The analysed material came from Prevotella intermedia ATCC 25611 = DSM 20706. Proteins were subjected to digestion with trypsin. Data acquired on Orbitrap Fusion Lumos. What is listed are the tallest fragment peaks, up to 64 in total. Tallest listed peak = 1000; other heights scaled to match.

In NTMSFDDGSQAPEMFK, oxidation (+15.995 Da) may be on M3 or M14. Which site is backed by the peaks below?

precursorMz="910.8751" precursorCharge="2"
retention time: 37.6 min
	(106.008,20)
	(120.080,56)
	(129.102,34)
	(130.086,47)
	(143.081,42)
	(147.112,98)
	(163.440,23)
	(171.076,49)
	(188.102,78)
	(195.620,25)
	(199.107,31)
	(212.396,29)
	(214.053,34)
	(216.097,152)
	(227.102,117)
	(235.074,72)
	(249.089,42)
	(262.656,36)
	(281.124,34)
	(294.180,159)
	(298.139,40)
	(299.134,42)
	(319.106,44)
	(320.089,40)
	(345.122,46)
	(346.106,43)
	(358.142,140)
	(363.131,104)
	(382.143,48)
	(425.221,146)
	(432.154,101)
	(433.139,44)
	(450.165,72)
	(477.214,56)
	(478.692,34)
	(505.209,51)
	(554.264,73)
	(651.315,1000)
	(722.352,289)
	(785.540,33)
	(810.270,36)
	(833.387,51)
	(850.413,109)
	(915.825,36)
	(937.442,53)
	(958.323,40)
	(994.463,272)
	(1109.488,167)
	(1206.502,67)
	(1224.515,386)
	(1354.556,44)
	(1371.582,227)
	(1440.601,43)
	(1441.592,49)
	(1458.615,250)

Localized to M3: NTM[+15.9949]SFDDGSQAPEMFK. ion(s): y5 at 651.315, y6 at 722.352 and y11 at 1224.515 | fits: M3 | does not fit: M14.

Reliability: 0.99
Assigned peaks:
mz,ion
651.315,y5
1224.515,y11
722.352,y6
994.463,y9
1458.615,y13
1371.582,y12
1109.488,y10
294.180,y2
216.097,b2
425.221,y3
358.142,PEM internal
227.102,PE internal
850.413,y7
363.131,b3
432.154,b4-H2O
147.112,y1
188.102,a2
554.264,y4
235.074,M[+15.9949]S internal
450.165,b4
1206.502,y11-H2O
120.080,immonium F
937.442,y8
833.387,y7-NH3
505.209,PEMF internal
1441.592,y13-NH3
382.143,M[+15.9949]SF internal
130.086,y1-NH3
345.122,b3-H2O
1354.556,y12-NH3
433.139,b4-NH3
346.106,b3-NH3
1440.601,y13-H2O
249.089,TM[+15.9949] internal
299.134,b3-CH4SO
298.139,APE internal
129.102,y1-H2O
199.107,PE-CO internal